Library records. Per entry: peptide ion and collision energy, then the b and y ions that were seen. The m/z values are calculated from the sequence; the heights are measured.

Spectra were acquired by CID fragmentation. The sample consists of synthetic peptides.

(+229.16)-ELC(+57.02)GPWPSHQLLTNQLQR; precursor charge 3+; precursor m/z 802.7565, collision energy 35
mz:303.178 ab:4 y2
mz:359.213 ab:6 b1
mz:416.262 ab:6 y3
mz:544.320 ab:8 y4
mz:625.852 ab:22 y10(2+)
mz:632.328 ab:13 b3
mz:647.316 ab:20 b9(2+)
mz:658.363 ab:22 y5
mz:689.349 ab:33 b4
mz:717.894 ab:48 y12(2+)
mz:759.411 ab:65 y6
mz:767.887 ab:3 b11(2+)
mz:786.402 ab:7 b5
mz:810.934 ab:4 y13(2+)
mz:824.429 ab:20 b12(2+)
mz:859.460 ab:3 y14(2+)
mz:872.495 ab:62 y7
mz:874.953 ab:9 b13(2+)
mz:931.975 ab:4 b14(2+)
mz:967.986 ab:4 y16(2+)
mz:972.481 ab:100 b6
mz:985.579 ab:64 y8
mz:996.004 ab:16 b15(2+)
mz:1052.546 ab:14 b16(2+)
mz:1069.534 ab:1 b7
mz:1113.637 ab:46 y9
mz:1116.575 ab:22 b17(2+)
mz:1156.566 ab:22 b8
mz:1250.696 ab:9 y10
mz:1293.625 ab:5 b9
mz:1337.728 ab:6 y11
mz:1434.781 ab:12 y12

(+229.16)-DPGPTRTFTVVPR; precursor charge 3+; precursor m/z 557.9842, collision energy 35
mz:345.197 ab:30 b1
mz:651.356 ab:2 b10(2+)
mz:664.378 ab:100 y12(2+)
mz:700.890 ab:3 b11(2+)
mz:819.472 ab:1 y7

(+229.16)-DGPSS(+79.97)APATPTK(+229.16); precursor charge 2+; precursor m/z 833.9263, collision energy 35
mz:345.197 ab:71 b1
mz:376.276 ab:30 y1
mz:402.219 ab:13 b2
mz:477.323 ab:4 y2
mz:499.271 ab:4 b3
mz:541.278 ab:1 y8(2+)
mz:574.376 ab:100 y3
mz:586.303 ab:17 b4
mz:633.321 ab:3 y10(2+)
mz:661.831 ab:7 y11(2+)
mz:675.424 ab:33 y4
mz:746.461 ab:17 y5
mz:753.302 ab:12 b5
mz:824.339 ab:38 b6
mz:843.514 ab:94 y6
mz:914.551 ab:91 y7
mz:921.392 ab:1 b7
mz:992.429 ab:10 b8
mz:1081.549 ab:5 y8
mz:1093.476 ab:6 b9
mz:1168.581 ab:4 y9
mz:1190.529 ab:2 b10
mz:1265.634 ab:4 y10
mz:1291.577 ab:5 b11
mz:1322.656 ab:36 y11

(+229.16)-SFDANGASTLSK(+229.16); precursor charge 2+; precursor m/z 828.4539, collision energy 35
mz:317.202 ab:6 b1
mz:376.276 ab:10 y1
mz:418.258 ab:1 y6(2+)
mz:463.308 ab:19 y2
mz:464.271 ab:7 b2
mz:576.392 ab:14 y3
mz:579.298 ab:100 b3
mz:650.335 ab:10 b4
mz:677.440 ab:11 y4
mz:764.378 ab:43 b5
mz:821.399 ab:5 b6
mz:835.509 ab:2 y6
mz:892.436 ab:34 b7
mz:979.468 ab:8 b8
mz:1006.573 ab:15 y8
mz:1077.610 ab:76 y9
mz:1080.516 ab:6 b9
mz:1192.637 ab:10 y10
mz:1193.600 ab:16 b10
mz:1280.632 ab:6 b11
mz:1339.706 ab:7 y11

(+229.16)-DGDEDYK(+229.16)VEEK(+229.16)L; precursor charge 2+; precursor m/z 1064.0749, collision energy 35
mz:345.197 ab:4 b1
mz:489.360 ab:10 y2
mz:517.246 ab:17 b3
mz:602.389 ab:3 y6(2+)
mz:618.402 ab:11 y3
mz:641.322 ab:2 b7(2+)
mz:646.288 ab:4 b4
mz:683.921 ab:32 y7(2+)
mz:741.434 ab:8 y8(2+)
mz:747.445 ab:9 y4
mz:755.377 ab:4 b9(2+)
mz:761.315 ab:41 b5
mz:805.956 ab:43 y9(2+)
mz:819.899 ab:3 b10(2+)
mz:846.513 ab:10 y5
mz:863.469 ab:1 y10(2+)
mz:891.980 ab:100 y11(2+)
mz:924.378 ab:4 b6
mz:998.528 ab:29 b11(2+)
mz:1203.771 ab:5 y6
mz:1281.636 ab:8 b7
mz:1366.835 ab:39 y7
mz:1380.705 ab:6 b8
mz:1481.862 ab:6 y8
mz:1509.747 ab:8 b9
mz:1610.904 ab:15 y9
mz:1638.790 ab:7 b10
mz:1782.953 ab:7 y11

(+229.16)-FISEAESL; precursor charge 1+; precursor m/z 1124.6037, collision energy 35
mz:377.239 ab:11 b1
mz:490.323 ab:21 b2
mz:577.355 ab:14 b3
mz:706.397 ab:46 b4
mz:777.434 ab:44 b5
mz:906.477 ab:100 b6
mz:993.509 ab:65 b7

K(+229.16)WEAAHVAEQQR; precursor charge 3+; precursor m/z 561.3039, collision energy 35
mz:175.119 ab:4 y1
mz:272.676 ab:4 b2(2+)
mz:280.643 ab:3 y4(2+)
mz:303.178 ab:2 y2
mz:316.162 ab:1 y5(2+)
mz:337.197 ab:5 b3(2+)
mz:365.696 ab:1 y6(2+)
mz:372.716 ab:3 b4(2+)
mz:408.234 ab:5 b5(2+)
mz:431.236 ab:14 y3
mz:434.225 ab:38 y7(2+)
mz:469.744 ab:10 y8(2+)
mz:476.764 ab:93 b6(2+)
mz:505.262 ab:26 y9(2+)
mz:526.298 ab:79 b7(2+)
mz:544.344 ab:26 b2
mz:626.338 ab:16 b9(2+)
mz:631.316 ab:100 y5
mz:662.823 ab:1 y11(2+)
mz:673.387 ab:20 b3
mz:690.367 ab:11 b10(2+)
mz:730.384 ab:60 y6
mz:744.424 ab:15 b4
mz:754.396 ab:5 b11(2+)
mz:815.461 ab:49 b5
mz:867.443 ab:16 y7
mz:938.480 ab:4 y8
mz:1009.517 ab:2 y9